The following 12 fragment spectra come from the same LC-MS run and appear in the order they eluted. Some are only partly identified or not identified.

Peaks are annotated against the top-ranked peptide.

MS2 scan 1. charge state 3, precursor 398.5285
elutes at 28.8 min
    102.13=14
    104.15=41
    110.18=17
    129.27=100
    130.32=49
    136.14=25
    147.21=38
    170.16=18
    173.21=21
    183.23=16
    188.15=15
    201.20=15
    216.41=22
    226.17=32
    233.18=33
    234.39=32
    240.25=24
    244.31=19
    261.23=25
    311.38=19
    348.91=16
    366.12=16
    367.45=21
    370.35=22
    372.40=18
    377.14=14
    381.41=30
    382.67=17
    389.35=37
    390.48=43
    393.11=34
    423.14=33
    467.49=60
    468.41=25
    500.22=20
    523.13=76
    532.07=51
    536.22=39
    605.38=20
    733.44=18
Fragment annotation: y1-H2O at 129.27 | y8 2+ at 467.49 | y9 2+ at 532.07 | immonium M at 104.15 | y1 at 147.21 | a2 at 233.18 | b2 at 261.23 | y6 2+ at 367.45 | y5 at 605.38 | y6 at 733.44
Interpretation: MEAEKEELSK
Certainty: confident, 99%
Could also be: nothing close
PTMs: none
Elemental formula: C49H84N12O20S
Calculated mass: 1192.5646 Da
Backbone bonds with an ion: 5 of 9
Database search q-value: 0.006
Source protein: Rootletin (Crocc, Q8CJ40)

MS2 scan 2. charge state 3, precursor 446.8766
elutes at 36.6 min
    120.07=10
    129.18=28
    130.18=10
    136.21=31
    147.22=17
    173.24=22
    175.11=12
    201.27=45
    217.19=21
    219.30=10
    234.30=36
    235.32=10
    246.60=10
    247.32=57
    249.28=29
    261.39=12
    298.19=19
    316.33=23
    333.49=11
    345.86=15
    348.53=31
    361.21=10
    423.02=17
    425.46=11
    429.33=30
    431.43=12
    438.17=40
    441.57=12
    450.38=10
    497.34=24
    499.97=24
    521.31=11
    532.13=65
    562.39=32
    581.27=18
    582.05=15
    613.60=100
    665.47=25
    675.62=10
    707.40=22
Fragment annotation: y10 2+ at 613.60 | y9 2+ at 532.13 | y2 at 234.30 | immonium Y at 136.21 | b3 at 348.53 | a2 at 249.28 | y1-H2O at 129.18 | y6 at 707.40 | y2-NH3 at 217.19 | y7 2+ at 423.02 | y1 at 147.22 | y5 2+ at 261.39 | y5 at 521.31 | y4 at 450.38
Interpretation: IYAM[Oxidation]HWATDSK
Certainty: confident, 99%
Could also be: nothing close
PTMs: oxidation on M4
Elemental formula: C60H87N15O18S
Calculated mass: 1337.6074 Da
Backbone bonds with an ion: 9 of 10
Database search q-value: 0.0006
Source protein: Guanine nucleotide-binding protein G(I)/G(S)/G(T) subunit beta-3 (Gnb3, Q61011)

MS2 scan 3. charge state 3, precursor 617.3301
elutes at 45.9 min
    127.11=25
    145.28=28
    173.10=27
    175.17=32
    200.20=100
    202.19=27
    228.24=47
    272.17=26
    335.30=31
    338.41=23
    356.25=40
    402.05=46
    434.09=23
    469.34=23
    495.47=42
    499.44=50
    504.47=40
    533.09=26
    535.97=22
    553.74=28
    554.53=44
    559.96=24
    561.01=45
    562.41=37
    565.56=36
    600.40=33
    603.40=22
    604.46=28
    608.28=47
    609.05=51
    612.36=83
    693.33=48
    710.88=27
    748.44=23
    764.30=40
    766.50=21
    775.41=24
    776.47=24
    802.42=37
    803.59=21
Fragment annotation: b4 at 504.47 | b13 2+ at 802.42 | y11 2+ or b10 2+ at 600.40 | y4 at 335.30 | y7 at 748.44
Interpretation: YRAIFLPQLPRC[Carbamidomethyl]STAG
Certainty: fairly confident, 90%
Could also be: nothing close
PTMs: carbamidomethylation on C12
Elemental formula: C83H132N24O22S
Calculated mass: 1848.9669 Da
Backbone bonds with an ion: 4 of 15
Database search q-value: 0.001
Source protein: Isoform Gamma of E3 ubiquitin-protein ligase TRIM34A (Trim34a, Q99PP6-3)

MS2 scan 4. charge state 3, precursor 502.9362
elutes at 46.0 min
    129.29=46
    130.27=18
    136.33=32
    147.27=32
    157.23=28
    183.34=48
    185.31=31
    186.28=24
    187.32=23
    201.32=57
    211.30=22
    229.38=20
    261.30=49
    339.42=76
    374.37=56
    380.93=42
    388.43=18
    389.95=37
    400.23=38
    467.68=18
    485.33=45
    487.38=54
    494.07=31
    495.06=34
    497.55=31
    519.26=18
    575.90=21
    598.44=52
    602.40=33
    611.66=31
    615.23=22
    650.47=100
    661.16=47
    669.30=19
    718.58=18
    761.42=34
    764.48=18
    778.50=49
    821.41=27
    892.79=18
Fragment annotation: b8-H2O 2+ at 339.42 | y10 3+ at 374.37 | b7 at 598.44 | y13 2+ at 661.16 | y1-H2O at 129.29 | b6 at 485.33 | y1 at 147.27 | y2-NH3 at 229.38
Interpretation: GEGGSPLPPREPSVK
Certainty: leaning, 65%
Could also be: YEARIQNLEKDK - doubtful, 5%
The fragments do not clearly separate these candidates.

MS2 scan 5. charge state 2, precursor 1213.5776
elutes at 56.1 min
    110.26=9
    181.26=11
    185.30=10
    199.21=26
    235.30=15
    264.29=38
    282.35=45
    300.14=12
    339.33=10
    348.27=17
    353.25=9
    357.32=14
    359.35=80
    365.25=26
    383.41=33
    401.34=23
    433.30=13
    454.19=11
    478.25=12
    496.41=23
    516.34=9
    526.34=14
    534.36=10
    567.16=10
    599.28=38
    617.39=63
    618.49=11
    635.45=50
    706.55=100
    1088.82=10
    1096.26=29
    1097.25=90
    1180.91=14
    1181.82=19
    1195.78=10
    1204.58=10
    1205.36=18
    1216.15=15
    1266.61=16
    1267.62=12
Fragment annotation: y6 at 706.55 | y3 at 359.35 | b6-H2O at 617.39 | b6 at 635.45 | y4 at 496.41 | b2 at 235.30 | b4 at 433.30 | b6-H2O isotope at 618.49 | prec-H2O 2+ at 1204.58 | b5 at 534.36 | immonium H at 110.26 | b5-H2O at 516.34
Interpretation: YAPTTTPSPEDGFEVQPLHPDK
Certainty: fairly confident, 90%
Could also be: nothing close
PTMs: none
Elemental formula: C109H160N26O37
Calculated mass: 2425.1438 Da
Backbone bonds with an ion: 7 of 21
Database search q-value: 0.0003
Source protein: Sodium- and chloride-dependent glycine transporter 1 (Slc6a9, P28571)

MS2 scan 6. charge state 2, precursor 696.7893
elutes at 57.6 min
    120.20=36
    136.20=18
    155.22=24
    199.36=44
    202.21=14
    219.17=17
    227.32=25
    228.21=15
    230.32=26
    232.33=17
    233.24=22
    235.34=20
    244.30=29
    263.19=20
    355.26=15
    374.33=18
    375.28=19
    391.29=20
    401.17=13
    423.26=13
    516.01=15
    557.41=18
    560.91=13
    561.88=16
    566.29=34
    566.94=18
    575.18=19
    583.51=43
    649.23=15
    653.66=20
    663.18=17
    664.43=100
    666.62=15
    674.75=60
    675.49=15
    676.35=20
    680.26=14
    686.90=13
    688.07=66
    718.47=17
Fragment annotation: prec-H2O 2+ at 688.07 | immonium F at 120.20 | y2 at 244.30 | b2 at 230.32 | y2-NH3 at 227.32 | y3 at 391.29 | b3-H2O at 375.28 | y3-NH3 at 374.33 | immonium Y at 136.20 | a2 at 202.21
Interpretation: NDYC[Carbamidomethyl]C[Carbamidomethyl]FAAFPK
Certainty: fairly confident, 90%
Could also be: nothing close
PTMs: carbamidomethylation on C4 and carbamidomethylation on C5
Elemental formula: C62H85N15O18S2
Calculated mass: 1391.5638 Da
Backbone bonds with an ion: 3 of 10
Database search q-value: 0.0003
Source protein: Neural cell adhesion molecule L1-like protein (Chl1, P70232)

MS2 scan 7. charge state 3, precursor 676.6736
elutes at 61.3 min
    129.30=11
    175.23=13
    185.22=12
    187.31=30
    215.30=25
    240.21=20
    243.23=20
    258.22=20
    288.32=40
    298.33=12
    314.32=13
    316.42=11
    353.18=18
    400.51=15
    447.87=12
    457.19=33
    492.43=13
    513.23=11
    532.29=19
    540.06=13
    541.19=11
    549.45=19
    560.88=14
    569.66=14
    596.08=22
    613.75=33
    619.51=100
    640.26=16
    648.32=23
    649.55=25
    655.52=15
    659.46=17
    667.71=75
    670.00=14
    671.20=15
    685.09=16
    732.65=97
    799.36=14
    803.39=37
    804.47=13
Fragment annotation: y5 at 619.51 | y6 at 732.65 | y2 at 288.32 | y7 at 803.39 | b11 2+ at 613.75 | b2-H2O at 240.21 | b2 at 258.22 | y4 at 532.29 | b10 2+ at 549.45 | b3-H2O at 353.18 | b7 at 799.36 | y1 at 175.23 | b9 2+ at 492.43 | y7 isotope at 804.47
Interpretation: EQLDQANLANQALSEDIR
Certainty: confident, 99%
Could also be: nothing close
PTMs: none
Elemental formula: C83H138N26O33
Calculated mass: 2026.9920 Da
Backbone bonds with an ion: 10 of 17
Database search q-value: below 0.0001
Source protein: Rootletin (Crocc, Q8CJ40)

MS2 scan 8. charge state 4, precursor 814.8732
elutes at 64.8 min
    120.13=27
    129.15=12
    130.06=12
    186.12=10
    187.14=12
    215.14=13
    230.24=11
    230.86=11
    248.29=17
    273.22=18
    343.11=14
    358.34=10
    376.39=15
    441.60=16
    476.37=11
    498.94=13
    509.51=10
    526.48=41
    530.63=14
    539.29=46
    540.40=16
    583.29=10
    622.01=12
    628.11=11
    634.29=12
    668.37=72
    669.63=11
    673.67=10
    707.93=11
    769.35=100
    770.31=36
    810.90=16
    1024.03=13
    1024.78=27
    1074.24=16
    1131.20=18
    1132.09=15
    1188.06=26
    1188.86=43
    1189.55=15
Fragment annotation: y6 at 769.35 | y5 at 668.37 | y4 at 539.29 | b5 at 526.48 | y6 isotope at 770.31 | immonium F at 120.13 | b20 2+ at 1188.06 | b19 2+ at 1131.20 | y2 at 248.29 | y4 isotope at 540.40 | y3 at 376.39 | y8 2+ at 498.94 | y1-H2O at 129.15 | y2-H2O at 230.24 | b5-NH3 at 509.51 | y3-H2O at 358.34
Interpretation: KIANVPNTEEDEHFC[Carbamidomethyl]DFVDNLTEYQTK
Certainty: fairly confident, 90%
Could also be: nothing close
PTMs: carbamidomethylation on C15
Elemental formula: C141H210N36O51S
Calculated mass: 3255.4666 Da
Backbone bonds with an ion: 8 of 26
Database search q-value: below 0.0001
Source protein: Rod cGMP-specific 3',5'-cyclic phosphodiesterase subunit alpha (Pde6a, P27664)

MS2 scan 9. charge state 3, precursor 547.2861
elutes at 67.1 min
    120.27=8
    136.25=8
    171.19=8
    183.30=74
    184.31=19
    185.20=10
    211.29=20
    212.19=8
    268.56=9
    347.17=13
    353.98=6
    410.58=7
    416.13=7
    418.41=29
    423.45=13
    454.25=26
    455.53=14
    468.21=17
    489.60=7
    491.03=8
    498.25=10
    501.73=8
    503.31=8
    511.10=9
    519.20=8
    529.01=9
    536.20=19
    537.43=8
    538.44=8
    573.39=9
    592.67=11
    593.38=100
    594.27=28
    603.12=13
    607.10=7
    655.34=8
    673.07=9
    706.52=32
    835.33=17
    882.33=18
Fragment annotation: y5 at 593.38 | y6 at 706.52 | b7 2+ at 418.41 | y5 isotope at 594.27 | y4 at 536.20 | b7 at 835.33 | b8 2+ or y12-H2O 3+ at 468.21 | y3 at 423.45 | immonium F at 120.27 | y4-NH3 at 519.20 | b5 at 607.10 | y6 2+ at 353.98
Interpretation: YGRDDLDVIGLTFR
Certainty: fairly confident, 90%
Could also be: nothing close
PTMs: none
Elemental formula: C73H114N20O23
Calculated mass: 1638.8366 Da
Backbone bonds with an ion: 6 of 13
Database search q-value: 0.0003
Source protein: Arrestin-C (Arr3, Q9EQP6)

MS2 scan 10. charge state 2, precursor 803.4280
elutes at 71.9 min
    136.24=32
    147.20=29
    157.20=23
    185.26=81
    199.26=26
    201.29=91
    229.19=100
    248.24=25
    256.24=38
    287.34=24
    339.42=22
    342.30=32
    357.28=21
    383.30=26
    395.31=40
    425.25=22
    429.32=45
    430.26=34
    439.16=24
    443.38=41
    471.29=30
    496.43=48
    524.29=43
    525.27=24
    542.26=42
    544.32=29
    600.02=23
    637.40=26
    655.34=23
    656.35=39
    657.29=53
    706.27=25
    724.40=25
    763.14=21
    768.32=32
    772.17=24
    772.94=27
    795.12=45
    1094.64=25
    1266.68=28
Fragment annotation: b5 at 542.26 | b7 or y13 2+ at 768.32 | y1 at 147.20 | b6-H2O or y5-NH3 at 637.40 | b6 at 655.34
Interpretation: ATMTHLLAIISC[Carbamidomethyl]FK
Certainty: leaning, 75%
Could also be: nothing close

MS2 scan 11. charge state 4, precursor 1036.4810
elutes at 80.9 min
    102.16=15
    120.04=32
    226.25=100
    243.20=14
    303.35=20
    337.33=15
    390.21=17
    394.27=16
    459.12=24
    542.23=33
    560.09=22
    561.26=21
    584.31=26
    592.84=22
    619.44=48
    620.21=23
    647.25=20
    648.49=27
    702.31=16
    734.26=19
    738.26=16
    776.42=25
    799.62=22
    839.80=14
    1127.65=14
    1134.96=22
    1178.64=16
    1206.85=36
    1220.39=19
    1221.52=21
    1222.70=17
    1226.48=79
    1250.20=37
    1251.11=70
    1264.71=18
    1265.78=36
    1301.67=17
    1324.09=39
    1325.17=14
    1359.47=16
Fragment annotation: y22 2+ at 1324.09 | y21 2+ at 1250.20 | y20 2+ at 1206.85 | immonium F at 120.04 | y5 at 648.49 | y6 at 776.42 | y10 at 1264.71 | b12-H2O at 1178.64 | y23 2+ at 1359.47 | y14 2+ at 839.80 | b21 2+ at 1127.65 | b2 at 243.20
Interpretation: [Acetyl]-AEPQPASSGLTDETAFSC[Carbamidomethyl]C[Carbamidomethyl]SDPDPSTKDFLLQQTMLR
Certainty: fairly confident, 90%
Could also be: nothing close
PTMs: acetylation on the N-terminus, carbamidomethylation on C18 and carbamidomethylation on C19
Elemental formula: C174H272N46O65S3
Calculated mass: 4141.8555 Da
Backbone bonds with an ion: 10 of 36
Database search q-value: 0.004
Source protein: Lactoylglutathione lyase (Glo1, Q9CPU0)

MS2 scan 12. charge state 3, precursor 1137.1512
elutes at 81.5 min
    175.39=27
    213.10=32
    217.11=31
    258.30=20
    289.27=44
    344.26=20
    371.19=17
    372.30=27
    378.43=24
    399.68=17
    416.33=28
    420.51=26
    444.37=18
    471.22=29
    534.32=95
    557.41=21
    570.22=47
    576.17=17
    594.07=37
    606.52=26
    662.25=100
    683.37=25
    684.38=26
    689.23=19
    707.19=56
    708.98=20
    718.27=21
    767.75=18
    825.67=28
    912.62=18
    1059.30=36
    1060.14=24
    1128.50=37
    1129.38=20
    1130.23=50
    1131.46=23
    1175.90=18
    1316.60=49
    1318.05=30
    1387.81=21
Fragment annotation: y5 at 662.25 | y4 at 534.32 | b6 at 707.19 | y9 at 1130.23 | y11 at 1316.60 | y2 at 289.27 | y20 2+ at 1128.50 | b5 at 594.07 | y8 at 1059.30 | b2 at 217.11 | y1 at 175.39 | b12 2+ at 683.37 | y8 isotope at 1060.14 | y12 at 1387.81 | b6-H2O at 689.23 | b22 2+ at 1175.90 | y7 at 912.62 | b5-H2O at 576.17
Interpretation: SEFDDIDMSNPNC[Carbamidomethyl]VVIADAGEAFSYQNMNR
Certainty: confident, 99%
Could also be: nothing close
PTMs: carbamidomethylation on C13
Elemental formula: C142H213N39O53S3
Calculated mass: 3408.4333 Da
Backbone bonds with an ion: 14 of 29
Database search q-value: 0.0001
Source protein: Phospholysine phosphohistidine inorganic pyrophosphate phosphatase (Lhpp, Q9D7I5)

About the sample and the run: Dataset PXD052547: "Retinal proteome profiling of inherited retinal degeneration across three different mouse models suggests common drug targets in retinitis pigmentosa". Sample source (organism): Mus musculus. Recorded for this sample: material: retina; genotype: RhoP23H/WT heterozygous; health: retinitis pigmentosa model (autosomal dominant). The digestion used trypsin. Precursors were fragmented using HCD; instrument: Orbitrap Fusion Lumos. Fragment m/z values are accurate only to about 0.5.